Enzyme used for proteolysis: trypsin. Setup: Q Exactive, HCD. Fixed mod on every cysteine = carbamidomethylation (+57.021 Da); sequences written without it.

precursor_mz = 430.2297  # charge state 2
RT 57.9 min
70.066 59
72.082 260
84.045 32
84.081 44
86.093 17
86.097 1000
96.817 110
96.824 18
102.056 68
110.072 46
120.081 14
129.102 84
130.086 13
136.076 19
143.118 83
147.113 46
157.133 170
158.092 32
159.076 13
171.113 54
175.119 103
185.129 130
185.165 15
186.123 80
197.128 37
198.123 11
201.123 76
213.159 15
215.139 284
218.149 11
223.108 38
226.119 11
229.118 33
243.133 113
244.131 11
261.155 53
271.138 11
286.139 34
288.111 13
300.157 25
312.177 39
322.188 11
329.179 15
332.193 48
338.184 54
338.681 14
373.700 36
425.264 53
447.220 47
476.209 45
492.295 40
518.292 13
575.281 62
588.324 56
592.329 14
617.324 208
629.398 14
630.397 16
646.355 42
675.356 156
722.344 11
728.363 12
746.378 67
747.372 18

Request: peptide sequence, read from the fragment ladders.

Precursor m/z 430.2297, charge 2+, neutral mass 858.445 Da.

y series, C-terminal end first, starting from the mass of water plus a proton (19.018):
y1 147.113: +128.095 = K
y2 261.155: +114.042 = N
y3 332.193: +71.038 = A
y4 447.220: +115.027 = D
y6 617.324: +170.104 = a gap (could be A + V, or G + L/I, in either order)
Interval from the last y ion to the full peptide (MH+): 242.13 = a gap (could be E + L/I, or K + N, in either order)

The b ions, taken from the N-terminus, build up from a proton (1.007):
b2 243.133: +242.126 = a gap (could be E + L/I, or K + N, in either order)
b3 300.157: +57.024 = G

Given the precursor mass, the b ion at 300.157 and the y ion at 447.220 break bonds that are 113.08 apart: L/I

That gives {242.126}GLDANK; these steps do not settle the rest. L stands for leucine or isoleucine, which have the same mass.

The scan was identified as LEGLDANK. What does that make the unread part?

The gap of 242.126 is LE, calculated 242.127.
The peptide's calculated mass is 858.445 Da.

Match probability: 99%
Peak assignments:
y1	147.113
y2	261.155
y3	332.193
y4	447.220
y6	617.324
b2	243.133
b3	300.157
y1-18	129.102
y1-17	130.086
y2-17	244.131
y7-18	728.363
a2	215.139
int(GL-28)	143.118
int(GL)	171.113
int(LD-28)	201.123
int(LD)	229.118
int(GLD)	286.139
imm. E-18	84.045
imm. K-17	84.081
imm. L/I	86.097
imm. E	102.056